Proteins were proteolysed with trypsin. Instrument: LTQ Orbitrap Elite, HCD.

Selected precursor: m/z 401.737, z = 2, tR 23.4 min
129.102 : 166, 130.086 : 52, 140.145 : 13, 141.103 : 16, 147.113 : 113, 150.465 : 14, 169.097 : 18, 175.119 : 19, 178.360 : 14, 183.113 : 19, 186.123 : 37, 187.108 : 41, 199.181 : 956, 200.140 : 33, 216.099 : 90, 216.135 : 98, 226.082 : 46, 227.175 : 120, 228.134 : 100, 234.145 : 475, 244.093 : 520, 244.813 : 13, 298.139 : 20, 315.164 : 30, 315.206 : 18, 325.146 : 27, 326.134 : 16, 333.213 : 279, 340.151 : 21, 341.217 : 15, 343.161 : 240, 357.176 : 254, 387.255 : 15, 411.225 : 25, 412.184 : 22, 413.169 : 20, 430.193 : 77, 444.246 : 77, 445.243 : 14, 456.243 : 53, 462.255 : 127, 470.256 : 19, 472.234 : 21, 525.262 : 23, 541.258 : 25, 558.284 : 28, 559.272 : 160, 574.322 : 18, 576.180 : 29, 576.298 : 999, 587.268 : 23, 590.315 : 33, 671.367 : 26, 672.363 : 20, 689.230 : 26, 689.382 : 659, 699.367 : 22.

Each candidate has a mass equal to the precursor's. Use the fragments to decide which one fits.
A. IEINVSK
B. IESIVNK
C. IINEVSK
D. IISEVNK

C fits best.

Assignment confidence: confident
Peak annotations:
147.113 y1+ +K
234.145 y2+ +S
333.213 y3+ +V
462.255 y4+ +E
576.298 y5+ +N
689.382 y6+ +I
227.175 b2+ +II
341.217 b3+ +N
470.256 b4+ +E
129.102 y1-H2O+
130.086 y1-NH3+
216.135 y2-H2O+
315.206 y3-H2O+
444.246 y4-H2O+
558.284 y5-H2O+
559.272 y5-NH3+
671.367 y6-H2O+
199.181 a2+
169.097 internal VS-H2O
187.108 internal VS
200.140 internal IN-CO
216.099 internal NE-CO
226.082 internal NE-H2O
228.134 internal IN
244.093 internal NE
343.161 internal NEV
357.176 internal INE
430.193 internal NEVS
456.243 internal INEV